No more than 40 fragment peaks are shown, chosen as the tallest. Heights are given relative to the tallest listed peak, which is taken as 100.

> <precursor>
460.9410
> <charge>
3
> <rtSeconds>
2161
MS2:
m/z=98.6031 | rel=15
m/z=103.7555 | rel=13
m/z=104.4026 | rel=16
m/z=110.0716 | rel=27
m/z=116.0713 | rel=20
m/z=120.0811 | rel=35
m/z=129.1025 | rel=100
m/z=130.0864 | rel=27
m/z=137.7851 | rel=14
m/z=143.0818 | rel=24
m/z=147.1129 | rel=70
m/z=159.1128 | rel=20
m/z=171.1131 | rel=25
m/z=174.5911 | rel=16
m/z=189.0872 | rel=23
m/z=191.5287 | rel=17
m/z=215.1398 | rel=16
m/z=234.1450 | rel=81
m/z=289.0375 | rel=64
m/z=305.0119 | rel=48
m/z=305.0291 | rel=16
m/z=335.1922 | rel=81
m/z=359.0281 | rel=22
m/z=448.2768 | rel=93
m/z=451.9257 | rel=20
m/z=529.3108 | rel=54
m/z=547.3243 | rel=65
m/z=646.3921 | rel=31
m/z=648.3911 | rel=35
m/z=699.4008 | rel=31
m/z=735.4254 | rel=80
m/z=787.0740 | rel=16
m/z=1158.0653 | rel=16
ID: KFLASVSTVLTSK, probability 0.85 or KFIASVSTVLTSK, probability 0.15
PTMs: none; Chemical formula: C63H109N15O19; Calculated monoisotopic mass: 1379.8024 Da; Error: -0.9 ppm; Explained intensity: 64%; Cleavages seen: 7 of 12; Cleavage: one end was not made by the enzyme; Stretches of unproven order: K1-S5, T8-V9
Fragment matches (best match):
- 120.0811: imm F
- 129.1025: y1-H2O
- 130.0864: y1-NH3
- 147.1129: y1
- 189.0872: internal-ST
- 215.1398: internal-LT
- 234.1450: y2
- 335.1922: y3
- 448.2768: y4
- 529.3108: b5-H2O
- 547.3243: b5
- 646.3921: b6
- 648.3911: y6
- 735.4254: y7

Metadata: Digestion protease: trypsin. Instrument: Q Exactive HF; fragmentation: HCD.